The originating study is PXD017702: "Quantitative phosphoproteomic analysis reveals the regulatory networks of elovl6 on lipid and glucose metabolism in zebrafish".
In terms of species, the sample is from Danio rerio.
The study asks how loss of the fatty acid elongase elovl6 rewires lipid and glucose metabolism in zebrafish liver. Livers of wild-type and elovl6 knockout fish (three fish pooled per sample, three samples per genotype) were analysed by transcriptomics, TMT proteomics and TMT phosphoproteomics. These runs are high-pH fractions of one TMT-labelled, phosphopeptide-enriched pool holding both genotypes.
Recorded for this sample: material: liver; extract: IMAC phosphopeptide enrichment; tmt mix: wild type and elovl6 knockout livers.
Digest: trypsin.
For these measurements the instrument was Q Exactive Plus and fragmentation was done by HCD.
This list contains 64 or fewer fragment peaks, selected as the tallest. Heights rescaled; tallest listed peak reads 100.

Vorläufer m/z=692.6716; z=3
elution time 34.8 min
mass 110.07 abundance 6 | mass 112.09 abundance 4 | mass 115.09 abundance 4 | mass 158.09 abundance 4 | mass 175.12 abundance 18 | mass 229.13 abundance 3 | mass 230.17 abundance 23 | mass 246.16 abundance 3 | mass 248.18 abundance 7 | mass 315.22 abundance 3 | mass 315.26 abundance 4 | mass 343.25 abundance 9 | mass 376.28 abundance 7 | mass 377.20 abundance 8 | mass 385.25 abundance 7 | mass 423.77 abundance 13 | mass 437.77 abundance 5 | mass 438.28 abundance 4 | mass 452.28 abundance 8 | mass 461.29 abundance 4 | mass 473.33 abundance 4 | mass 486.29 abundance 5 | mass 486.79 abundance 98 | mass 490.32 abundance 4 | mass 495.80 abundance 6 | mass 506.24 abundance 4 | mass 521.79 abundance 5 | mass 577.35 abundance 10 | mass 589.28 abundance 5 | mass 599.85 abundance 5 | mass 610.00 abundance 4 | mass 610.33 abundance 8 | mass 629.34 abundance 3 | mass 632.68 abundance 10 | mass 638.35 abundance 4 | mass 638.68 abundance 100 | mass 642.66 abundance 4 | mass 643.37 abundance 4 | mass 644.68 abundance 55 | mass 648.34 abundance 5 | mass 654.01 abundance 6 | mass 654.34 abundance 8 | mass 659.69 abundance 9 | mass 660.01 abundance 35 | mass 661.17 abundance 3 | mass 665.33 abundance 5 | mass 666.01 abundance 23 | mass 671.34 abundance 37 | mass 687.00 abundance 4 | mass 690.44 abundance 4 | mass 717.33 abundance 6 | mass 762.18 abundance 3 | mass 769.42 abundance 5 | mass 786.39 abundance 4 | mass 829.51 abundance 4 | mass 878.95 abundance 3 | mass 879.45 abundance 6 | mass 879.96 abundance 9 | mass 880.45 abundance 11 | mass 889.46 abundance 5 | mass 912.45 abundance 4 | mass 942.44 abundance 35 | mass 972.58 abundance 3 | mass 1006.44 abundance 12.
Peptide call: (+229.16)-IFSIRGS(+79.97)PQQM(+15.99)EMAR, probability 0.99
PTMs: a TMT 6/10/11-plex tag on the N-terminus, phosphorylation on S7 and oxidation on M11; Formula: C82[13C]4H144N24[15N]O28PS2; Calculated monoisotopic mass: 2074.9896 Da; Precursor error: +1.6 ppm; Explained intensity: 50%; Taxon: Danio rerio; Precursor neutral mass: 2074.993 Da; Order taken from the database: P8-Q9, Q10-M11
Peaks accounted for: 175.12 = y1; 246.16 = y2; 377.20 = y3; 506.24 = y4; 1006.44 = y8; 343.25 = b1; 490.32 = b2; 577.35 = b3; 690.44 = b4; 423.77 = b5^2; 452.28 = b6^2; 648.34 = b9^2; 158.09 = y1-NH3; 229.13 = y2-NH3; 589.28 = y5-CH4SO; 717.33 = y6-CH4SO; 829.51 = b5-NH3; 972.58 = b7-H3PO4; 486.79 = b7-H3PO4^2; 942.44 = b14-H2O^2; 315.26 = a1; 660.01 = precursor-H3PO4^3; 671.34 = precursor-CH4SO^3; 687.00 = precursor-NH3^3; 112.09 = immonium R-NH3; 230.17 = tag ion